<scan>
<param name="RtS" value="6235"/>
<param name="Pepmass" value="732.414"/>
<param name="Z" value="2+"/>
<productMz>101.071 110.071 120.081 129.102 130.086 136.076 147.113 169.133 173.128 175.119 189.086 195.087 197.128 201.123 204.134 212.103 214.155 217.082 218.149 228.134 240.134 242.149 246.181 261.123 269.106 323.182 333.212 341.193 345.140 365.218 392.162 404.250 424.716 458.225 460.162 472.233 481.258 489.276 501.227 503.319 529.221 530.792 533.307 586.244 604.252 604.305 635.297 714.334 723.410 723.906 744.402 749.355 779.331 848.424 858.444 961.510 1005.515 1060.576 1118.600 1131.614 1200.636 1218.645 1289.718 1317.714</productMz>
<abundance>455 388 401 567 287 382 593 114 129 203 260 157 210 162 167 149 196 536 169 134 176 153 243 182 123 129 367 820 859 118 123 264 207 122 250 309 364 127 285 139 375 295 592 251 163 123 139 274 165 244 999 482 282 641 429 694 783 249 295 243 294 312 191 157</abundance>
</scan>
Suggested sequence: RYASVGDVIVASVK, 99%
PTMs: none
Molecular formula: C65H110N18O20
Share of listed intensity explained: 37%
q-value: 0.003
Measured neutral mass: 1462.813 Da
Order not fixed by the main ion series: R1-D7
Annotation: y1-H2O = 129.102, y1-NH3 = 130.086, Imm-Y = 136.076, y1 = 147.113, y2 = 246.181, y3 = 333.212, y4 = 404.250, b8^2 = 424.716, b9^2 = 481.258, y5 = 503.319, b10^2 = 530.792, prec-H2O^2 = 723.410, prec-NH3^2 = 723.906, b7 = 749.355, b8 = 848.424, b9 = 961.510, b10 = 1060.576, b11 = 1131.614, b12-H2O = 1200.636, b12 = 1218.645, y13-H2O = 1289.718, b13 = 1317.714

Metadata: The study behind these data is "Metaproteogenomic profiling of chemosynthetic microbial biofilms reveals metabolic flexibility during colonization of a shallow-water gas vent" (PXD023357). Sample conditions: organism: microbial mat metagenome (Epsilon- and Gammaproteobacteria); material: filamentous microbial biofilm; setting: shallow-water marine gas vent, about 3 m depth; extract: total protein, Laemmli buffer and urea, in-gel trypsin digest; method: label-free nanoLC-MS/MS, C18, Q Exactive HF, data-dependent acquisition. Digestion: trypsin.